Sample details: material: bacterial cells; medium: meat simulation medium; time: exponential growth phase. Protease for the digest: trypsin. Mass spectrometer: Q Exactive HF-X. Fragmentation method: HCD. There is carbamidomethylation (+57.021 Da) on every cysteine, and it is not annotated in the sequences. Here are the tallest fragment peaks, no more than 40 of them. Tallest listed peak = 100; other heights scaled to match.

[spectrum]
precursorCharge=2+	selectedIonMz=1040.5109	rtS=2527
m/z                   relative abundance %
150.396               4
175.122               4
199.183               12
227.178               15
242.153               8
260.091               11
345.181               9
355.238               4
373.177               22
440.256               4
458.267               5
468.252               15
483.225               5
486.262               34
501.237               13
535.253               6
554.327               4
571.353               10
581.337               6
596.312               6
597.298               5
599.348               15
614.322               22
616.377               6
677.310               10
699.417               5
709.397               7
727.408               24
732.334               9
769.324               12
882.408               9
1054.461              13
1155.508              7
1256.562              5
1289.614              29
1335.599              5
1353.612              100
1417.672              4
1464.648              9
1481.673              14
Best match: ILSGDIQPTTGDISM(+15.99)SSGER (0.99)
PTMs: oxidation on M15 | Elemental formula: C84H142N24O35S | Share of listed intensity explained: 85% | Cleavages seen: 11 of 19 | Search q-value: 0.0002 | Precursor neutral mass: 2079.007 Da
Annotation: {"175.122": "y1", "535.253": "y5", "769.324": "y7", "882.408": "y8", "1054.461": "y10", "1155.508": "y11", "1256.562": "y12", "1353.612": "y13", "677.310": "y13^2", "1481.673": "y14", "227.178": "b2", "486.262": "b5", "599.348": "b6", "727.408": "b7", "1289.614": "y13-CH4SO", "1335.599": "y13-H2O", "1417.672": "y14-CH4SO", "1464.648": "y14-NH3", "732.334": "y14-H2O^2", "468.252": "b5-H2O", "581.337": "b6-H2O", "709.397": "b7-H2O", "199.183": "a2", "458.267": "a5", "571.353": "a6", "699.417": "a7", "242.153": "int(IQ)", "260.091": "int(SGD)", "373.177": "int(LSGD)", "440.256": "int(IQPT)"}